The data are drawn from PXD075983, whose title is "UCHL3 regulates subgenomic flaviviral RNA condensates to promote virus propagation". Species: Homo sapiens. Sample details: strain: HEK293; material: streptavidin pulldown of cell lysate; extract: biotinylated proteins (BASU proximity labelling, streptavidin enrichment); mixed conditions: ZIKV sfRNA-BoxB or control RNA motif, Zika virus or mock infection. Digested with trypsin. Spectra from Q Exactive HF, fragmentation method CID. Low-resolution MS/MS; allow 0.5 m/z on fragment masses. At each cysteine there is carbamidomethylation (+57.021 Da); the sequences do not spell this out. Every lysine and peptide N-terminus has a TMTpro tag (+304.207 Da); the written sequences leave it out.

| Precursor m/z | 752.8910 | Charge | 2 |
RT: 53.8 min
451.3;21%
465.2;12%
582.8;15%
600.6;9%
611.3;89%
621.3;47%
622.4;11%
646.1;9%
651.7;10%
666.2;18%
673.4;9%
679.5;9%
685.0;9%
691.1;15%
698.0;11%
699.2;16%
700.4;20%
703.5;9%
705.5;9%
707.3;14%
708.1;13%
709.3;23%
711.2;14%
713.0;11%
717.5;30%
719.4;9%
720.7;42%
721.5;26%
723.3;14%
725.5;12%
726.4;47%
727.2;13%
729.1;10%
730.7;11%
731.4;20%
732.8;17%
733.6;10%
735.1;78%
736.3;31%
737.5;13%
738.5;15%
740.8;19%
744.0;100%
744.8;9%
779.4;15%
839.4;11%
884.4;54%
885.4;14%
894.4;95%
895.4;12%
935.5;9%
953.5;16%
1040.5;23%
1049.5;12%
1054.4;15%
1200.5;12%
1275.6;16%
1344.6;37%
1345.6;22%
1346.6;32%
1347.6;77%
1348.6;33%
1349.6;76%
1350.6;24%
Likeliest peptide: CSNIDCK
Estimated confidence: 0.99
Modified residues: only the fixed ones
Molecular formula: C49[13C]14H107N13[15N]4O20S2
Monoisotopic mass: 1503.7671 Da
Protein: DNA polymerase alpha catalytic subunit (POLA1, P09884)
Residues: 1310-1316
Species: Homo sapiens
Observed mass: 1503.767 Da
Residues whose order the peaks leave open: none
Annotated peaks:
mz,ion
451.3,y1
465.2,b1
611.3,y2
666.2,b3
709.3,y3-NH3
726.4,y3
727.2,y3 isotope
744.0,precursor-H2O^2+
779.4,b4
839.4,y4
894.4,b5
895.4,b5 isotope
935.5,y5-H2O
953.5,y5
1040.5,y6
1054.4,b6